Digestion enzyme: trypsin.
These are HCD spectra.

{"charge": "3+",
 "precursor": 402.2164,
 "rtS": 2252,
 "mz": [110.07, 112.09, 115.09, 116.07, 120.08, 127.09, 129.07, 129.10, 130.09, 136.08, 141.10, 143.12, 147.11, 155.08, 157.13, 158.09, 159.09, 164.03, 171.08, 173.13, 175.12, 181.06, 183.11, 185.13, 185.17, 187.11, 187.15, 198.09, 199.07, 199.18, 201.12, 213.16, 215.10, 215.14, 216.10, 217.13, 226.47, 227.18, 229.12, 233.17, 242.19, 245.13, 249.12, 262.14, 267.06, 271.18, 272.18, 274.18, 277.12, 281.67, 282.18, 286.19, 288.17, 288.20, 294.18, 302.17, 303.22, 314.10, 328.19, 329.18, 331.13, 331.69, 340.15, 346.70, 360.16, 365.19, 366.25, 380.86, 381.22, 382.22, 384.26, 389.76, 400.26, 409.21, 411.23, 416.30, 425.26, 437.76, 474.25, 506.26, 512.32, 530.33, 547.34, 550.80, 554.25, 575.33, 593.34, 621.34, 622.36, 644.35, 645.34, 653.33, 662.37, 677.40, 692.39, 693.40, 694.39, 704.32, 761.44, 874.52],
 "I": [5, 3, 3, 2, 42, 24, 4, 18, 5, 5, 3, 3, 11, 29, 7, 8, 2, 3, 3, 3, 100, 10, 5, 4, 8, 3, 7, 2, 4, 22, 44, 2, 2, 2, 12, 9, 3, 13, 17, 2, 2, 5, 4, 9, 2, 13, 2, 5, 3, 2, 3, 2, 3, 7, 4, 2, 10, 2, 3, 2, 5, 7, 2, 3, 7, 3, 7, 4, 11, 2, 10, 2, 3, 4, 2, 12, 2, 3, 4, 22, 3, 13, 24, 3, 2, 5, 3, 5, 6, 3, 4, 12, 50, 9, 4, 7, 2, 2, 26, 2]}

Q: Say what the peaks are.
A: 175.12 is y_1 | 303.22 is y_2 | 416.30 is y_3 | 547.34 is y_4 | 274.18 is y_4++ | 662.37 is y_5 | 331.69 is y_5++ | 761.44 is y_6 | 381.22 is y_6++ | 874.52 is y_7 | 437.76 is y_7++ | 216.10 is b_2 | 331.13 is b_3 | 158.09 is y_1-NH3 | 286.19 is y_2-NH3 | 644.35 is y_5-H2O | 645.34 is y_5-NH3 | 550.80 is y_9-NH3++ | 198.09 is b_2-H2O | 199.07 is b_2-NH3 | 314.10 is b_3-NH3 | 328.19 is internal-DLV | 360.16 is internal-DML | 112.09 is R-NH3 immonium

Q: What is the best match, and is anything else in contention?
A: SQDLVDMLKR
Confidence: 99%

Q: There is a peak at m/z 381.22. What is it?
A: m/z 381.22 is assigned as y_6++, that is, the last 6 residues (VDMLKR), charge 2+.

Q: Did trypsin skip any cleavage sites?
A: Cleavage did not occur after K9; the total is 1.

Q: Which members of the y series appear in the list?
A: y1, y2, y3, y4, y5, y6 and y7.

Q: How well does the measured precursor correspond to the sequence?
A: A theoretical m/z of 402.2167 puts the error at -0.7 ppm.